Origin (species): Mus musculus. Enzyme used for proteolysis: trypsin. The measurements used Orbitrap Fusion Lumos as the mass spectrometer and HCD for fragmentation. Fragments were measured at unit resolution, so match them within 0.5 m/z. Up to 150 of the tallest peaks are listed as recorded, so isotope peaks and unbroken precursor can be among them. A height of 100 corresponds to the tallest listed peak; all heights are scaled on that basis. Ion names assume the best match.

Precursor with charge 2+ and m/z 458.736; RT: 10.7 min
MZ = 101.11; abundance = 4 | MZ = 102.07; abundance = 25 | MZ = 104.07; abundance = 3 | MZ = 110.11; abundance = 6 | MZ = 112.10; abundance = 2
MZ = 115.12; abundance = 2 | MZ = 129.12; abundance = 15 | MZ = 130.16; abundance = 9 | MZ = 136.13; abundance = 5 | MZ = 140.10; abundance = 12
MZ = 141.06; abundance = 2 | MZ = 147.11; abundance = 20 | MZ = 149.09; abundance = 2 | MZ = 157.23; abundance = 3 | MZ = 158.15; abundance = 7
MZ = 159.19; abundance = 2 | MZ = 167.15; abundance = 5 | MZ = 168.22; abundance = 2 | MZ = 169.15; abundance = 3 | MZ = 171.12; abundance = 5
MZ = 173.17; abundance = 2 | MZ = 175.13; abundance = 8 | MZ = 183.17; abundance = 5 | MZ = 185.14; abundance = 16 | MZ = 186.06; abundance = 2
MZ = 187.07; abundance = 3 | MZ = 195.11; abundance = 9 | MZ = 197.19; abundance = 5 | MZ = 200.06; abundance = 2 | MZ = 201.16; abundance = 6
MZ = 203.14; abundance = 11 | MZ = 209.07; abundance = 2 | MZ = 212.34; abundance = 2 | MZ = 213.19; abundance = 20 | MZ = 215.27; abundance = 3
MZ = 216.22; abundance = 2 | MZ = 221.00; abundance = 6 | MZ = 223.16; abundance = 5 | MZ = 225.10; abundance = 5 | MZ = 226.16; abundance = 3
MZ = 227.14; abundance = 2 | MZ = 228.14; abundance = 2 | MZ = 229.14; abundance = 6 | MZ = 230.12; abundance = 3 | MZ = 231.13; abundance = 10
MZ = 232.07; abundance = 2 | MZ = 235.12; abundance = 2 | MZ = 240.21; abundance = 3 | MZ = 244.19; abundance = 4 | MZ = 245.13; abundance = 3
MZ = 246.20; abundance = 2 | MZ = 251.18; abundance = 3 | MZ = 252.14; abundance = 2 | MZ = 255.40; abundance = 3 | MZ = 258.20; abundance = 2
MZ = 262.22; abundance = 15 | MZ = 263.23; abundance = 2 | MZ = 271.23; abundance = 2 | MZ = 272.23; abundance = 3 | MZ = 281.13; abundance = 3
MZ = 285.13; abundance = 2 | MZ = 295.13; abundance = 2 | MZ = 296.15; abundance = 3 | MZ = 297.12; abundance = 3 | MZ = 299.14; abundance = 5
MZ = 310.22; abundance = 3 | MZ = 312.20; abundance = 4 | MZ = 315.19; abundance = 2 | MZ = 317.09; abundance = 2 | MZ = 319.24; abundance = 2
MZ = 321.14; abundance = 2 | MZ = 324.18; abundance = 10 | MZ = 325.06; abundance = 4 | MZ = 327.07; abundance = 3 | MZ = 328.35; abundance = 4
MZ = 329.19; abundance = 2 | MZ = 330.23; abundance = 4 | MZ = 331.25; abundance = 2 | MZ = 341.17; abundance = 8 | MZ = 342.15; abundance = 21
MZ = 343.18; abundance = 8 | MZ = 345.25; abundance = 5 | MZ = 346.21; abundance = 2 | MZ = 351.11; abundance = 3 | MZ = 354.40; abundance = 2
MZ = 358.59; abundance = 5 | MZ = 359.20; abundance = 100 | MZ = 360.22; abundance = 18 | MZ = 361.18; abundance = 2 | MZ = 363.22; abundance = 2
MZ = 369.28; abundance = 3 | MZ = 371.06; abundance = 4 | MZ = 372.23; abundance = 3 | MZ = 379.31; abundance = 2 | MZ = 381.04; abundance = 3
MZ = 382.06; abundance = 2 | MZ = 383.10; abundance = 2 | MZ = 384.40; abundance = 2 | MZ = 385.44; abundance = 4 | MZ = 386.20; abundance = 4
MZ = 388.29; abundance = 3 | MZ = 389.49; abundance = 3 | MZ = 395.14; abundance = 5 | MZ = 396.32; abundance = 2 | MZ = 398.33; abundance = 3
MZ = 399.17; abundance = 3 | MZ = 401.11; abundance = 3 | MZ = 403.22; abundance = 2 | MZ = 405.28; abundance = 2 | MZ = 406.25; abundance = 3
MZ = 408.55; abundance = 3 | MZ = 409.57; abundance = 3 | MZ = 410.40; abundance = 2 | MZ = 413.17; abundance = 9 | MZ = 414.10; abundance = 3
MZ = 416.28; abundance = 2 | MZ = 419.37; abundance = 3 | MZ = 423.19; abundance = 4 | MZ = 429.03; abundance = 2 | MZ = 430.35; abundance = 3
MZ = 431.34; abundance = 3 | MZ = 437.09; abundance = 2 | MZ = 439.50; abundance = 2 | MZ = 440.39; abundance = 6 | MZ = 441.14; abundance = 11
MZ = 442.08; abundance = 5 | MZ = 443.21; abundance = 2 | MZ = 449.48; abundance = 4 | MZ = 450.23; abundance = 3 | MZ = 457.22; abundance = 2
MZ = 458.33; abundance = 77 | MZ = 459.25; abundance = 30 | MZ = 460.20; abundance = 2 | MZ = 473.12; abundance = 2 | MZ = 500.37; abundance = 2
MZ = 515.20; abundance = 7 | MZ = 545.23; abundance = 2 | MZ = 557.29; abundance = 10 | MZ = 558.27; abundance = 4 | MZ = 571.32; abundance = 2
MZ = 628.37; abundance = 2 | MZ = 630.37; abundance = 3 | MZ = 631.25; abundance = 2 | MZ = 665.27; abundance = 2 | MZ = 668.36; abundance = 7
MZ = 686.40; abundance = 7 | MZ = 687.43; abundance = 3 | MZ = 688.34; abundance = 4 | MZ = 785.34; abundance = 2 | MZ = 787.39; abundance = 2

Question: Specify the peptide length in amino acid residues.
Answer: 8 residues long.

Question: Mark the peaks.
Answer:
359.20	y3
102.07	a1
342.15	b3-18 or y3-17
147.11	y1
213.19	b2-18
262.22	y2
129.12	y1-18
441.14	b4-18
203.14	a2
231.13	b2
557.29	y5
686.40	y6
687.43	y6 M+1

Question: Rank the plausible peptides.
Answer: ETEVVPDK
Certainty: 0.99
Other candidates: none close

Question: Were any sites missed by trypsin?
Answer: No missed cleavages.

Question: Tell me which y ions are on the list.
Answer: y1, y2, y3, y5 and y6.

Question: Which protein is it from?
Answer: Trophoblast glycoprotein (Tpbg, Q9Z0L0), residues 317 to 324.

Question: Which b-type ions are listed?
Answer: b2.